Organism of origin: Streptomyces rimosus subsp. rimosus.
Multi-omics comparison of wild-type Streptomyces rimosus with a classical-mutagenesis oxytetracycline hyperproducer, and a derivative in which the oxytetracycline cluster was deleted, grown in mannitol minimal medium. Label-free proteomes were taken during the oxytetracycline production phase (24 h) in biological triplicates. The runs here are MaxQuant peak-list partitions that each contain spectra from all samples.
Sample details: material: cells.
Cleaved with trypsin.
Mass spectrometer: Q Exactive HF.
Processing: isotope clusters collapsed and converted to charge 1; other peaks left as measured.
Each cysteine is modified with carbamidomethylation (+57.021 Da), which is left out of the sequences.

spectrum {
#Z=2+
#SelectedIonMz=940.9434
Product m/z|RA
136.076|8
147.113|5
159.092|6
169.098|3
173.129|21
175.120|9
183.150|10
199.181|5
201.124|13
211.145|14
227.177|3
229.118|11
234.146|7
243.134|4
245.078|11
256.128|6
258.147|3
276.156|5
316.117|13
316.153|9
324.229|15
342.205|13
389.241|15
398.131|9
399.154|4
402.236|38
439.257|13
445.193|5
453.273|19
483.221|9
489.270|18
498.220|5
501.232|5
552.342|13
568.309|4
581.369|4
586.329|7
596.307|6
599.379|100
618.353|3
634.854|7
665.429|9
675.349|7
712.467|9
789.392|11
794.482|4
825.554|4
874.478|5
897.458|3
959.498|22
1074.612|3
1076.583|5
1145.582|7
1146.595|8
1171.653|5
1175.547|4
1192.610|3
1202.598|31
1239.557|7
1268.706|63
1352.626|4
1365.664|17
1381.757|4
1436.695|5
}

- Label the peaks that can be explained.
  136.076 [imm. Y], 147.113 [y1], 159.092 [imm. W], 173.129 [a2], 201.124 [b2], 234.146 [y2], 256.128 [int(SPA)], 316.117 [int(DEA)], 316.153 [b3], 402.236 [y4], 445.193 [b4], 489.270 [y5], 498.220 [b5-H2O], 675.349 [y6], 789.392 [y7], 959.498 [y9], 1145.582 [y10], 1146.595 [y10 isotope], 1202.598 [y11], 1365.664 [y12], 1436.695 [y13]

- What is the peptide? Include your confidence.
  TVDEAYGWGLNWSPASK
Match confidence: secure
Lower-ranked matches: none close

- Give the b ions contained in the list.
  b2, b3 and b4.